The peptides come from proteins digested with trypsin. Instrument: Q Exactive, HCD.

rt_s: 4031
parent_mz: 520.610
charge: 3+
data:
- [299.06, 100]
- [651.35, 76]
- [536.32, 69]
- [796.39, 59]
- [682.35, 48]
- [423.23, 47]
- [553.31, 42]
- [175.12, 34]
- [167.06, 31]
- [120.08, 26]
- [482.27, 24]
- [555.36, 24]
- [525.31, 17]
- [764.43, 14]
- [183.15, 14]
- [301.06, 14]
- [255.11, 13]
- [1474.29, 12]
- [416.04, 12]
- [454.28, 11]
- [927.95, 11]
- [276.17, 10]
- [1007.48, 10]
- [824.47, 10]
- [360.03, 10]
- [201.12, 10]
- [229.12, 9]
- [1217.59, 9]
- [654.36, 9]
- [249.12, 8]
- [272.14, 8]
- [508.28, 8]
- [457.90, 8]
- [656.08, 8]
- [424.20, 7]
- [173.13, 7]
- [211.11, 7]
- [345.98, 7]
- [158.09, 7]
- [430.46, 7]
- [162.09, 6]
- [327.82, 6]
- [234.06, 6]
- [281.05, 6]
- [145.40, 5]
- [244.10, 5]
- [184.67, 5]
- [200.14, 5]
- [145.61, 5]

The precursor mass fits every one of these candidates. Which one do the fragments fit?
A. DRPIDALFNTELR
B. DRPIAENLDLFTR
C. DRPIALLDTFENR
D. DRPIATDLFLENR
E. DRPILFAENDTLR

DRPIAENLDLFTR (B). In terms of matched b and y ions, the counts are 3 for A, 11 for B, 4 for C, 5 for D and 3 for E.

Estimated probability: 99%
Assignments: 120.08 imm F; 158.09 y1-NH3+; 175.12 y1+; 201.12 int(LD-CO); 229.12 int(LD); 249.12 int(FT); 255.11 b2-NH3+; 272.14 b2+; 276.17 y2+; 423.23 y3+; 454.28 a4+; 482.27 b4+; 525.31 a5+; 536.32 y4+; 553.31 b5+; 651.35 y5+; 654.36 a6+; 682.35 b6+; 764.43 y6+; 796.39 b7+; 1007.48 b9-NH3+